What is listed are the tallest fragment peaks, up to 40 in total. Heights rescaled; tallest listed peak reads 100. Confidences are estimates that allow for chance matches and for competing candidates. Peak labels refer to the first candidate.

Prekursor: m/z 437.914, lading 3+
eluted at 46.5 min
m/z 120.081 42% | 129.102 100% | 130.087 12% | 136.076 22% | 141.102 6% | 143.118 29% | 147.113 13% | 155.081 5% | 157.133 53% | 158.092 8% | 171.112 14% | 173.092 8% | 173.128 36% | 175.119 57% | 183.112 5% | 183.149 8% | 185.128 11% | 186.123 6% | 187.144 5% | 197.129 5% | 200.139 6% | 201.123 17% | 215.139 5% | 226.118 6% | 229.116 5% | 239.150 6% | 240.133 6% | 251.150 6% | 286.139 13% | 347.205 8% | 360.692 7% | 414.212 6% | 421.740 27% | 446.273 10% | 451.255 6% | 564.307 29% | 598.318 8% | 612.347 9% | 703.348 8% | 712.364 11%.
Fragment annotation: 175.119 -> y_1 +R, 421.740 -> y_6++, 564.307 -> y_9++ +GLD, 185.128 -> b_2 +AL, 158.092 -> y_1-NH3, 451.255 -> y_3-NH3, 598.318 -> y_4-NH3, 712.364 -> y_5-NH3, 612.347 -> y_10-NH3++, 157.133 -> a_2, 143.118 -> int LG-CO, 171.112 -> int LG, 201.123 -> int LD-CO, 229.116 -> int LD, 286.139 -> int GLD, 120.081 -> imm. F
Shortlist: {"ALGLDINFHRR": 0.90}
Calculated mass: 1310.7208 Da
Explained intensity: 53%
Cleavages seen: 3 of 10
Observed mass: 1310.720 Da
Residues the ladder does not order: A1-L2, G3-D5, I6-R10

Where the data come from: enzyme=trypsin. The spectra come from Q Exactive, and fragmentation was by HCD.